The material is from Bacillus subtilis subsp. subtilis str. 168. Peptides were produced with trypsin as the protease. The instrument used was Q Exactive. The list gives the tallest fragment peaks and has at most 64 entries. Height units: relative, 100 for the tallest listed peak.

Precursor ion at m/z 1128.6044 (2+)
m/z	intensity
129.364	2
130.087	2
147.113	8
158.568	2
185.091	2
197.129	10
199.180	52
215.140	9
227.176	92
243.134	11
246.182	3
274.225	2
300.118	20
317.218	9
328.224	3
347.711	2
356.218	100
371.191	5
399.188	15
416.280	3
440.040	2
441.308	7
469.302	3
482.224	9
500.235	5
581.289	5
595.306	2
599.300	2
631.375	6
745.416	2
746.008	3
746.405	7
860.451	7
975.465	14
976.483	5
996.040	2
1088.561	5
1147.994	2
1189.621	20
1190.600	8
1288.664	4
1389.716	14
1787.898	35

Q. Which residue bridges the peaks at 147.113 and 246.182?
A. The distance between the peaks is 99.069, which fits the residue mass of valine (V), 99.068.

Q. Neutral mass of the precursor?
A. The neutral mass is 2255.194 Da, from (m/z − 1.00728) × 2.

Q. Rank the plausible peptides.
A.
- LLEIPSDVTVTLN(deam)DNNTVAVK | 85%
- LLEIPSDVTVTLNDN(deam)NTVAVK | 15%
Positional isomers that this scan does not fully resolve.

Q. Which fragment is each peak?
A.
ion	m/z
y1-NH3	130.087
y1	147.113
int(PS)	185.091
int(TL-H2O)	197.129
a2	199.180
int(TL)	215.140
b2	227.176
int(LE)	243.134
y2	246.182
int(PSD)	300.118
y3	317.218
a3	328.224
b3	356.218
int(PSDV)	399.188
y4	416.280
a4	441.308
b4	469.302
int(PSDVT)	500.235
y11++	595.306
int(PSDVTV)	599.300
y6	631.375
y7	745.416
y8	860.451
y9	975.465
y10	1088.561
y11	1189.621
y12	1288.664
y13	1389.716
y17	1787.898

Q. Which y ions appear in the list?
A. y1, y2, y3, y4, y6, y7, y8, y9, y10, y11, y12, y13 and y17.

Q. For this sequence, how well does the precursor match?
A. That is an error of +2.0 ppm, since the calculated m/z is 1128.6021.

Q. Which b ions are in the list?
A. b2, b3 and b4.

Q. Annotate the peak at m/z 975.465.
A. It is y9 at m/z 975.465: the last 9 residues (NDNNTVAVK), charge 1+.